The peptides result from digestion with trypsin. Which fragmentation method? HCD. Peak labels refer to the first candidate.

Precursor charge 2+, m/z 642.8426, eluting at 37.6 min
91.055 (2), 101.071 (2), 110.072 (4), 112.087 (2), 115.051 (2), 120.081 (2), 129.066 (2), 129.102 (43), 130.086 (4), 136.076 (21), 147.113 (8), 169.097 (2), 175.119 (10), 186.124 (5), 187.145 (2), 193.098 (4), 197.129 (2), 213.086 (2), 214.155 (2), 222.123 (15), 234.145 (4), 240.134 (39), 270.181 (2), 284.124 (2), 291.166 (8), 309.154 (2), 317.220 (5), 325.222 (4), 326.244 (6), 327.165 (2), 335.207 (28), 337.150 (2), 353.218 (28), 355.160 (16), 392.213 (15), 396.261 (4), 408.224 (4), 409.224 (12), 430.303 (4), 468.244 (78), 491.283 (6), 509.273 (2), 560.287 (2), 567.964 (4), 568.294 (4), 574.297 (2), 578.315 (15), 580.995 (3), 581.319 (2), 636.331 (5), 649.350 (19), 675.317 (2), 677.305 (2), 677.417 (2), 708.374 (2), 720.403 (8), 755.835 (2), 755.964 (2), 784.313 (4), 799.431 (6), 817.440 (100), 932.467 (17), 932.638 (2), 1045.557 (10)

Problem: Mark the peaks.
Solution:
- imm. Q, 101.07
- y1-H2O, 129.10
- y1-NH3, 130.09
- y1, 147.11
- internal PA, 169.10
- internal DP, 213.09
- b2-H2O, 222.12
- y2, 234.15
- b2, 240.13
- internal DPA, 284.12
- y3, 291.17
- a3, 325.22
- internal PAAS, 327.17
- b3-H2O, 335.21
- b3, 353.22
- internal DPAA, 355.16
- y4, 392.21
- y9++, 409.22
- b4, 468.24
- y5, 491.28
- y6, 578.32
- b6, 636.33
- y7, 649.35
- y9-H2O, 799.43
- y9, 817.44
- y10, 932.47
- y11, 1045.56

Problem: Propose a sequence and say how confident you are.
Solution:
- [Gln->pyro-Glu]-QKLDPAASVTGSK	0.99

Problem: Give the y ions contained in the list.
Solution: y1, y2, y3, y4, y5, y6, y7, y9, y10 and y11.

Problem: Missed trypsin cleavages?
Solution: Total missed: 1 (after K2).